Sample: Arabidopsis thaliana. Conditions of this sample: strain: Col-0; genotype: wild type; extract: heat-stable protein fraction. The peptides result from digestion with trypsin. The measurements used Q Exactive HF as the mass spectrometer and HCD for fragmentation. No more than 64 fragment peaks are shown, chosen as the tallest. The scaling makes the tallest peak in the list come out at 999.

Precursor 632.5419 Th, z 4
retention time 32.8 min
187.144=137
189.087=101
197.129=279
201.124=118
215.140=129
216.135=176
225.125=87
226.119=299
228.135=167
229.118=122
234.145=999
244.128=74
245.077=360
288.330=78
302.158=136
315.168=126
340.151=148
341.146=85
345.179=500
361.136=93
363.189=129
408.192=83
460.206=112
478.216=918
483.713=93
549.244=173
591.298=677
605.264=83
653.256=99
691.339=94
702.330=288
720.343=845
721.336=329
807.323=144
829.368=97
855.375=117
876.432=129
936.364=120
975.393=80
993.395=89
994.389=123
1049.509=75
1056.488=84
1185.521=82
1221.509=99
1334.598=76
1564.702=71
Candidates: {"GGLSTGDKPGGEHAEEEGVEIDESK": "fairly confident"}
Precursor mass error: +1.1 ppm
Share of listed intensity explained: 68%
Observed mass: 2526.138 Da
Stretches of unproven order: G1-L3, T5-G10, G11-E12, A14-E17, G18-V19, S24-K25
Ion assignments: y2 (234.145), y3 (363.189), y4 (478.216), y5 (591.298), y6 (720.343), y8 (876.432), y12 (1334.598), y15 2+ (829.368), b3 (228.135), b4 (315.168), b12 (1056.488), y2-H2O (216.135), y3-H2O (345.179), y4-H2O (460.206), y6-H2O (702.330), int. ST (189.087), int. LS (201.124), int. VE (229.118), int. DK (244.128), int. DE (245.077), int. PGGE (341.146), int. STGD (361.136), int. PGGEHA (549.244)